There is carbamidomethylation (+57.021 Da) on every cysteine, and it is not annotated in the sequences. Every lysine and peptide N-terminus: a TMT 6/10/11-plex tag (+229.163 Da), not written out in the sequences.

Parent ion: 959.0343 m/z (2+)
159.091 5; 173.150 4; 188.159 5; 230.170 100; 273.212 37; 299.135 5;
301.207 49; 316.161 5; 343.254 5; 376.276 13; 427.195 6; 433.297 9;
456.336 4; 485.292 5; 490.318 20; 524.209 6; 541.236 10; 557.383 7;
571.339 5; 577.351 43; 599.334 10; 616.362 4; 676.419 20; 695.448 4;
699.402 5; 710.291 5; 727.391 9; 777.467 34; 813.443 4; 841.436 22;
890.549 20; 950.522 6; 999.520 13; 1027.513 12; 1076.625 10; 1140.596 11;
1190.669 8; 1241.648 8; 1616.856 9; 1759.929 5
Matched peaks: 376.276 = y1; 433.297 = y2; 490.318 = y3; 577.351 = y4; 676.419 = y5; 777.467 = y6; 890.549 = y7; 1076.625 = y8; 1190.669 = y9; 1616.856 = y13; 301.207 = b1; 485.292 = b3; 599.334 = b4; 727.391 = b5; 841.436 = b6; 1027.513 = b7; 1140.596 = b8; 1241.648 = b9; 273.212 = a1; 571.339 = a4; 699.402 = a5; 813.443 = a6; 999.520 = a7; 950.522 = precursor-NH3++; 299.135 = int(PSN); 427.195 = int(PSNQ); 541.236 = int(PSNQN); 159.091 = W immonium; 230.170 = intact tag
Peptide matches:
- APSNQNWLTVSGGK - 99%
Mods: only the fixed ones
Elemental formula: C79[13C]8H139N21[15N]2O25
Matched intensity: 91%
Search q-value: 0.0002
Source protein: Reelin (Reln, Q60841)
Taxon: Mus musculus
Measured neutral mass: 1916.054 Da
Order not fixed by the main ion series: P2-S3

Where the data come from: The study covers Homo sapiens and Mus musculus. Conditions of this sample: method: TMT isobaric labelling, high pH reversed-phase fractionation, nanoLC-MS/MS DDA; fraction: fraction 3. Digested with trypsin. Fragmentation by HCD.